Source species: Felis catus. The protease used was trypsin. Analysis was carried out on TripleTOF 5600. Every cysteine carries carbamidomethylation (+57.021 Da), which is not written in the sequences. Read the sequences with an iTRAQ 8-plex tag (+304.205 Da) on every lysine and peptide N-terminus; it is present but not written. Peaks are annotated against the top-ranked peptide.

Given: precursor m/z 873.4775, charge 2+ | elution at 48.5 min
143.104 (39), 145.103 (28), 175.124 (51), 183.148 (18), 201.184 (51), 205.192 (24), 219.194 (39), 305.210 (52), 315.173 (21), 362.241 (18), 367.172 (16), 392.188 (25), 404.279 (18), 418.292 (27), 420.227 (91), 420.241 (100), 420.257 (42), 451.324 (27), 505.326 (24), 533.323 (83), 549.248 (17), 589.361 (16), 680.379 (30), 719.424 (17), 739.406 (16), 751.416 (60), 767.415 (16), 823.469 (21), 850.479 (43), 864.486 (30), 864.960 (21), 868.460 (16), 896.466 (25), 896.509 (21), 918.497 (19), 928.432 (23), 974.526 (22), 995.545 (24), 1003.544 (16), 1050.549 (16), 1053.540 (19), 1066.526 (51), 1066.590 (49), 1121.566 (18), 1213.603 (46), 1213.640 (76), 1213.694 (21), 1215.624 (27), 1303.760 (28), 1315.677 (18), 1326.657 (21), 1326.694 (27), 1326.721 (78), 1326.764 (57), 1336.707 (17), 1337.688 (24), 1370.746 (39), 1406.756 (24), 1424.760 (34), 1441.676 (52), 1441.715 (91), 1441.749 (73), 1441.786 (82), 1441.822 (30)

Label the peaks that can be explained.
751.42 → y7
850.48 → y8 +V
1213.64 → y11 +FSE
1326.69 → y12 +I
420.24 → b1 +D
533.32 → b2 +I
680.38 → b3 +F
767.42 → b4 +S
896.47 → b5 +E
995.55 → b6 +V
1424.76 → b11
392.19 → y3-NH3
1121.57 → b8-H2O
1406.76 → b11-H2O
505.33 → a2
864.96 → p-NH3++

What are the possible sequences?
DIFSEVGSVVSFR
ID confidence: firm

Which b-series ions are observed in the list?
b1, b2, b3, b4, b5, b6 and b11.

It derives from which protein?
RRM domain-containing protein (CSTF2T, A0ABI7WB88), residues 34 to 46.

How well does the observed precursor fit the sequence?
Computed m/z 873.4724, giving +5.8 ppm error.